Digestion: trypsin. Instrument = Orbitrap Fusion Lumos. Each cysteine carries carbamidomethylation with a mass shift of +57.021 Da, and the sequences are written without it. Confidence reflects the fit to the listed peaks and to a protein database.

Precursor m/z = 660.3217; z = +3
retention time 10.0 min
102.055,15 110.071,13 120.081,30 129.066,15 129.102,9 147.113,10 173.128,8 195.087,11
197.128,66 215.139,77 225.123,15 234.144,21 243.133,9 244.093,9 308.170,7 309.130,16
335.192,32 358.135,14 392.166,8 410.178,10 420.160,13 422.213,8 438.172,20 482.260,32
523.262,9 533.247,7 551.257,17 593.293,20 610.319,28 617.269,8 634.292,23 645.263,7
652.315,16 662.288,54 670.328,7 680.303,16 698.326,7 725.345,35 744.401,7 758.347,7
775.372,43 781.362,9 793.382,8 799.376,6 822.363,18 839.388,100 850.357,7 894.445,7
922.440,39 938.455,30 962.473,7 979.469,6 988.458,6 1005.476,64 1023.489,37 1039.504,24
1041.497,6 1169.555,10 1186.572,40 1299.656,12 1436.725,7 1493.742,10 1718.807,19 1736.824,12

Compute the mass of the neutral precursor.
Subtract 1.00728 from the m/z and multiply the result by 3: 1977.943 Da.

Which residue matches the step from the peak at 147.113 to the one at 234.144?
The interval measures 87.031 and matches serine (S), residue mass 87.032.

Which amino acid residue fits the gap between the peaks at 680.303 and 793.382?
The peaks are 113.079 apart, matching leucine or isoleucine (L/I) with residue mass 113.084.

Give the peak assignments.
147.113 is y1 +K; 234.144 is y2 +S; 335.192 is y3 +T; 482.260 is y4 +F; 610.319 is y5 +Q; 725.345 is y6 +D; 839.388 is y7 +N; 938.455 is y8 +V; 1039.504 is y9 +T; 1186.572 is y10 +F; 1299.656 is y11 +I; 1436.725 is y12 +H; 1493.742 is y13 +G; 1736.824 is y15 +EN; 243.133 is b2 +EI; 680.303 is b6; 793.382 is b7 +I; 1041.497 is b9 +FT; 129.102 is y1-H2O; 593.293 is y5-NH3; 822.363 is y7-NH3; 1169.555 is y10-NH3; 1718.807 is y15-H2O; 225.123 is b2-H2O; 662.288 is b6-H2O; 775.372 is b7-H2O; 922.440 is b8-H2O; 1023.489 is b9-H2O; 102.055 is a1; 215.139 is a2; 195.087 is int GH; 244.093 is int EN; 308.170 is int GHI; 309.130 is int NGH; 358.135 is int NDQ; 422.213 is int NGHI; 438.172 is int ENGH; 110.071 is H immonium; 120.081 is F immonium

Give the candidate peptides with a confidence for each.
EIENGHIFTVNDQFTSK
Conf.: confident

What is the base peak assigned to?
m/z 839.388: y7, the last 7 residues (NDQFTSK), charge 1+.

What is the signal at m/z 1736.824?
m/z 1736.824: y15, the last 15 residues (ENGHIFTVNDQFTSK), charge 1+.